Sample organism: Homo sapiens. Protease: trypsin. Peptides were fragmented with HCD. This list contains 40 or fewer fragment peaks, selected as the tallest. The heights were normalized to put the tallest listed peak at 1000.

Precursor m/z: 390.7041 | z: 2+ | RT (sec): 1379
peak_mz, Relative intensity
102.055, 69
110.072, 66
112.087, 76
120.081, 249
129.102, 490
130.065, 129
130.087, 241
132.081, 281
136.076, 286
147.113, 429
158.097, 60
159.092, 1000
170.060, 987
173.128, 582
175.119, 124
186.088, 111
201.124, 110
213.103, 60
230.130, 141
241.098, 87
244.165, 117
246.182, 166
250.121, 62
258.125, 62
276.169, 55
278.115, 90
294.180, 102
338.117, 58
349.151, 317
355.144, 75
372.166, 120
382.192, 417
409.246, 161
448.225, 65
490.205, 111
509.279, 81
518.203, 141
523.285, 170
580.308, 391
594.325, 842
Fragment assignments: 159.092 is imm. W; 594.325 is y5; 129.102 is y1-H2O; 147.113 is y1; 382.192 is p-NH3(2+); 349.151 is int(ANY); 136.076 is imm. Y; 130.087 is y1-NH3; 523.285 is y4; 246.182 is y2; 409.246 is y3; 518.203 is b4-NH3; 230.130 is a2; 372.166 is b3; 186.088 is int(AN); 278.115 is int(NY); 355.144 is b3-NH3; 258.125 is b2
Sequence: WANYVK
Estimated probability: 0.99
Modified residues: none | Chemical formula: C38H53N9O9 | Precursor error: -3.8 ppm | Organism: Homo sapiens | Precursor neutral mass: 779.394 Da | Residues whose order the peaks leave open: none